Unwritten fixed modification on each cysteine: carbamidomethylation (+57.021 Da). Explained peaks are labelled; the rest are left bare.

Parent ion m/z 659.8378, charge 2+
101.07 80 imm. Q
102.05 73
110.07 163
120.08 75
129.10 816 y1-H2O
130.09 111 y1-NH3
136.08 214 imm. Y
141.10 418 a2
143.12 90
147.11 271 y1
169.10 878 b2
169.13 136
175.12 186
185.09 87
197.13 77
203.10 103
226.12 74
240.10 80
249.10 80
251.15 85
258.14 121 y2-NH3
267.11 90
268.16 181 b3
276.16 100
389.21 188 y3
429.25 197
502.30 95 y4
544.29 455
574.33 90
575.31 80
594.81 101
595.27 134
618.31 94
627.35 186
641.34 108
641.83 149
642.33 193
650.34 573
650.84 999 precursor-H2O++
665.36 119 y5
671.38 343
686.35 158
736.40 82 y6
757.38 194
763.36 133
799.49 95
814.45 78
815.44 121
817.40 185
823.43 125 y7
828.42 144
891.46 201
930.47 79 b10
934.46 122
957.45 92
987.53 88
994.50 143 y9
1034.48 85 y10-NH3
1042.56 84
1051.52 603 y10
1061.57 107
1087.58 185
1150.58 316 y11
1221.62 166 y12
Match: PAVGGNSAYINQK
How sure: 99%
Modified residues: none
Formula: C57H91N17O19
Precursor mass error: -5.1 ppm
Precursor neutral mass: 1317.661 Da
Cleavage: one end was not made by the enzyme
Residues the ladder does not order: G5-N6, N11-Q12

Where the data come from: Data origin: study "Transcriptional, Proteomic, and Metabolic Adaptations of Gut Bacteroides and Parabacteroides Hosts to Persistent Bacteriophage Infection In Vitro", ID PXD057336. Proteolytic enzyme: trypsin. The fragmentation method was HCD, and the measurements were made on Orbitrap Exploris 480.